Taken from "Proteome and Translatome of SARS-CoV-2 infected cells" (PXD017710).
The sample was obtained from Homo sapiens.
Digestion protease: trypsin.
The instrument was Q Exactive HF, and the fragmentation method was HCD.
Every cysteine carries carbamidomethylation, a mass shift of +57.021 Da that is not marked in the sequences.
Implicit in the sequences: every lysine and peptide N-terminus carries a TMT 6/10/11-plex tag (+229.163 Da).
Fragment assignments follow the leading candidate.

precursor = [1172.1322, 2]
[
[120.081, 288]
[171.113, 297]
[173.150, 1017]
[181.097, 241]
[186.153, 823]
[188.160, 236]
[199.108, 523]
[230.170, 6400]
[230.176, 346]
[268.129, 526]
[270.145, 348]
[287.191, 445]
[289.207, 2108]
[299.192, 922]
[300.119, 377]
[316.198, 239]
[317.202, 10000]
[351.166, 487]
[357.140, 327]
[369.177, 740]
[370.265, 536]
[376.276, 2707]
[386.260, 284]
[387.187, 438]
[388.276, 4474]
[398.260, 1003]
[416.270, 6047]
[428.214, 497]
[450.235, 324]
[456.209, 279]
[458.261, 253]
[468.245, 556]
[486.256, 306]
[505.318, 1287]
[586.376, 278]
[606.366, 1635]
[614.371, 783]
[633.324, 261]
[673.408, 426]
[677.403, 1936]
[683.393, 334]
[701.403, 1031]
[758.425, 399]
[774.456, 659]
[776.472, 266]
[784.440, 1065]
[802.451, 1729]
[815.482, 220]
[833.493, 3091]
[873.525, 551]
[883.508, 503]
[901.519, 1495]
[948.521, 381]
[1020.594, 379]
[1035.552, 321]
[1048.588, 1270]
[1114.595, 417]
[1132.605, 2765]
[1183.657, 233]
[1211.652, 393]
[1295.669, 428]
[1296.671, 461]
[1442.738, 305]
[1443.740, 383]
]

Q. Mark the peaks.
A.
mz,ion
376.28,y1 +K
505.32,y2 +E
606.37,y3 +T
677.40,y4 +A
776.47,y5 +V
833.49,y6 +G
948.52,y7 +D
1035.55,y8 +S
1132.61,y9 +P
1295.67,y10 +Y
1442.74,y11 +F
317.20,b1 +S
416.27,b2 +V
614.37,b4 +PT
701.40,b5 +S
802.45,b6 +T
901.52,b7 +V
1048.59,b8 +F
1211.65,b9 +Y
815.48,y6-H2O
1114.60,y9-H2O
398.26,b2-H2O
683.39,b5-H2O
784.44,b6-H2O
883.51,b7-H2O
289.21,a1
388.28,a2
586.38,a4
673.41,a5
774.46,a6
873.53,a7
1020.59,a8
1183.66,a9
171.11,VA internal
181.10,PT-H2O internal
199.11,PT internal
300.12,PSD internal
357.14,PSDG internal
387.19,PTST internal
456.21,PSDGV internal
486.26,PTSTV internal
633.32,PTSTVF internal
120.08,Imm-F
230.17,tag ion
1296.67,y10 isotope
1443.74,y11 isotope

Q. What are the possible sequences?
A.
#1 SVPTSTVFYPSDGVATEK	0.99

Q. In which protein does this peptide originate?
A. Transketolase (TKT, P29401), residues 439 to 456.